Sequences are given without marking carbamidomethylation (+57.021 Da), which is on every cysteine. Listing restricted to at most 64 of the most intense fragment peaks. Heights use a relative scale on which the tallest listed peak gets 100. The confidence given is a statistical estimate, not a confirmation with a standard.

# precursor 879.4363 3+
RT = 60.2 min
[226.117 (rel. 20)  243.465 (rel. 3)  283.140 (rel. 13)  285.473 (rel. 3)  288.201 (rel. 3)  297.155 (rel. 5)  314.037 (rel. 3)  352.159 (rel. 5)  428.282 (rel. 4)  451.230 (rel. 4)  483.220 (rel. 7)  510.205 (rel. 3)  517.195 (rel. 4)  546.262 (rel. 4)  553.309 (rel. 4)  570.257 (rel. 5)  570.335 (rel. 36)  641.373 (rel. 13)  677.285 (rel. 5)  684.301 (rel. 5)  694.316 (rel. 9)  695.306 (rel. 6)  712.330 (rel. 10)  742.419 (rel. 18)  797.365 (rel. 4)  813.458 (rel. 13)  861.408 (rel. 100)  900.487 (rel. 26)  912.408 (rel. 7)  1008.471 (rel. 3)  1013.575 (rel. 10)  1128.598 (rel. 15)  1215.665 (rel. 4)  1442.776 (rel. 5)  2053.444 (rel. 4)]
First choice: ENPQGSVPQAADSNLDLSATAPGQLR
ID confidence: 0.90
Molecular formula: C109H178N34O42; Calculated mass: 2635.2838 Da; Intensity explained: 56%; Backbone bonds with an ion: 11 of 25; Stretches of unproven order: E1-V7, P8-A10, A11-D12, S13-L15, P22-Q24, L25-R26
Identified fragments:
226.117 → internal PQ
283.140 → internal PQG
288.201 → y_2
297.155 → internal PQA
483.220 → internal PQAAD
553.309 → y_5-NH3
570.335 → y_5
641.373 → y_6
694.316 → b_7-H2O
695.306 → b_7-NH3
712.330 → b_7
742.419 → y_7
813.458 → y_8
900.487 → y_9
1008.471 → b_10
1013.575 → y_10
1128.598 → y_11
1442.776 → y_14

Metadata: The enzyme used for digestion was trypsin. Fragmentation by HCD; spectra measured on Q Exactive.